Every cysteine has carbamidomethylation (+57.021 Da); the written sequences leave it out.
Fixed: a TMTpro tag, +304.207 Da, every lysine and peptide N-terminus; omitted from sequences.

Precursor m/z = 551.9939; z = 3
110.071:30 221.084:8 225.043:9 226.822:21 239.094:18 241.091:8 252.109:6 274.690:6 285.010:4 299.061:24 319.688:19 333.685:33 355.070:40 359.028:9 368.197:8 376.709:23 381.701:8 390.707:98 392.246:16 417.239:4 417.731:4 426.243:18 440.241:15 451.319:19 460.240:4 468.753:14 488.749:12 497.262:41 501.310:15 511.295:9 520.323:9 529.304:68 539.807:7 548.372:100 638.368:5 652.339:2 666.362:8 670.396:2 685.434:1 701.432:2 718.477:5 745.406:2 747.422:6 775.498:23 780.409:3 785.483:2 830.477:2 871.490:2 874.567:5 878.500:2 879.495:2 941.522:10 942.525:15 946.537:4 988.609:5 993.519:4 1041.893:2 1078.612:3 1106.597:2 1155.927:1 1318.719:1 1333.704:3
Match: SHHNVGGLPK
Assignment confidence: 0.99
Chemical formula: C61[13C]14H122N18[15N]4O19
Monoisotopic mass: 1652.9608 Da
Precursor error: -0.5 ppm
Matched intensity: 65%
Precursor neutral mass: 1652.960 Da
Fragment ions: immonium H at 110.071; int. HN at 252.109; y2++ at 274.690; b3++ at 333.685; b4-H2O++ at 381.701; b4++ at 390.707; b1 at 392.246; b5++ at 440.241; y1 at 451.319; b6-NH3++ at 460.240; b6++ at 468.753; b7-NH3++ at 488.749; b7++ at 497.262; a2 at 501.310; b2-H2O at 511.295; b2 at 529.304; y2 at 548.372; a3 at 638.368; b3 at 666.362; y4 at 718.477; y5 at 775.498; b4 at 780.409; y6 at 874.567; y7 at 988.609; b7 at 993.519; a8 at 1078.612; b8 at 1106.597

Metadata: Proteins were digested with trypsin. Data acquired on Orbitrap Fusion Lumos.